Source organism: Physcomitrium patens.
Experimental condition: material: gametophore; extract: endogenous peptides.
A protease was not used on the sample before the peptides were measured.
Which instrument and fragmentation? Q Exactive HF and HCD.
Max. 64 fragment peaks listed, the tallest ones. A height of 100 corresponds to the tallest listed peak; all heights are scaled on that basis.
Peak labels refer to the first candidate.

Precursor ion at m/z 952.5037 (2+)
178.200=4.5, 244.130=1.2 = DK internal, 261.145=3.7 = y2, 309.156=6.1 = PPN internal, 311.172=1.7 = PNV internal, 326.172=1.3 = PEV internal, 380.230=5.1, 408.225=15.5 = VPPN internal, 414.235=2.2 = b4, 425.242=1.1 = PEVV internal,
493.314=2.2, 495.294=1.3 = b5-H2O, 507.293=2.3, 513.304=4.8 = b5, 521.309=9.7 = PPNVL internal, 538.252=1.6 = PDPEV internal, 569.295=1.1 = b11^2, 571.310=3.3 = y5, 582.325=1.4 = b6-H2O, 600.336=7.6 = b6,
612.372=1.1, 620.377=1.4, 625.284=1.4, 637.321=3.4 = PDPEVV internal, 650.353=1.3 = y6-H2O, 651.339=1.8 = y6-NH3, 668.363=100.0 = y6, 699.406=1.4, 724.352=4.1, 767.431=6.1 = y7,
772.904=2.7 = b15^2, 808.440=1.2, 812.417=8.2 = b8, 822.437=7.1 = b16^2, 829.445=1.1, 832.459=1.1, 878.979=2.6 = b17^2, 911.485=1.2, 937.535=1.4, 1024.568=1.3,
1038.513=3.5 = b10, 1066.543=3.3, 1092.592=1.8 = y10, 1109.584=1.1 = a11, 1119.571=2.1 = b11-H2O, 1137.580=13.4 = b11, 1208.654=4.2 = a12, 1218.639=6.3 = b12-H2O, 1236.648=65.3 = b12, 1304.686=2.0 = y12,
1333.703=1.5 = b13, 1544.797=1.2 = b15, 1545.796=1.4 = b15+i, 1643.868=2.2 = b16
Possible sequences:
  VADKVSPDPEVVPPNVLE (prob. 99%)
Mods: none
Chemical formula: C85H138N20O29
Theoretical neutral mass: 1902.9939 Da
Mass error: -0.5 ppm
Share of listed intensity explained: 90%
Protein match: Chlorophyll a-b binding protein, chloroplastic (LOC112286823, A9TED6)
Position in protein: 37-54
Order taken from the database: V1-K4, P7-D8, P9-E10, P14-N15